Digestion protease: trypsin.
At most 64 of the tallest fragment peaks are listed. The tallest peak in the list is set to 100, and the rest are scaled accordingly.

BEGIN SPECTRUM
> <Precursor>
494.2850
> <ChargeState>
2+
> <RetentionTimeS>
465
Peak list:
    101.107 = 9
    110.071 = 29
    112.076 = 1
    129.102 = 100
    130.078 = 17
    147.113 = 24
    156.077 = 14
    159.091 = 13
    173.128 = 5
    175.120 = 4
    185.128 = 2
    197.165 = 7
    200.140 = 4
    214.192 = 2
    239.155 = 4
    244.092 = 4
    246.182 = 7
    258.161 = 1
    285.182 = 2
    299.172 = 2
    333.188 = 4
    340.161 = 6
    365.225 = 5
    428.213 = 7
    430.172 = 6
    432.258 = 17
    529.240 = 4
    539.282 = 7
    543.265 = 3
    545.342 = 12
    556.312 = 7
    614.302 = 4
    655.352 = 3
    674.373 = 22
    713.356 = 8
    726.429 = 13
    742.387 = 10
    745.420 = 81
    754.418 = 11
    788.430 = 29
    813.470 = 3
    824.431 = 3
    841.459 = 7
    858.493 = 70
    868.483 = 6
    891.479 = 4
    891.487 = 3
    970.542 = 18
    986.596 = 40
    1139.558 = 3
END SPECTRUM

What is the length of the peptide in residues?
The peptide is 8 residues long.

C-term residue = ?
K, that is, lysine.

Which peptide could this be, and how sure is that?
KAINEWVK
Reliability: 0.95

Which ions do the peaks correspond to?
101.107 -> a1; 129.102 -> y1-H2O; 147.113 -> y1; 159.091 -> immonium W; 200.140 -> b2; 246.182 -> y2; 299.172 -> AIN internal; 428.213 -> AINE internal; 430.172 -> NEW internal; 432.258 -> y3; 529.240 -> NEWV internal; 539.282 -> b5-NH3; 556.312 -> b5; 742.387 -> b6; 788.430 -> y6; 824.431 -> b7-NH3; 841.459 -> b7

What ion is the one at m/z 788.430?
m/z 788.430 is assigned as y6, that is, the last 6 residues (INEWVK), charge 1+.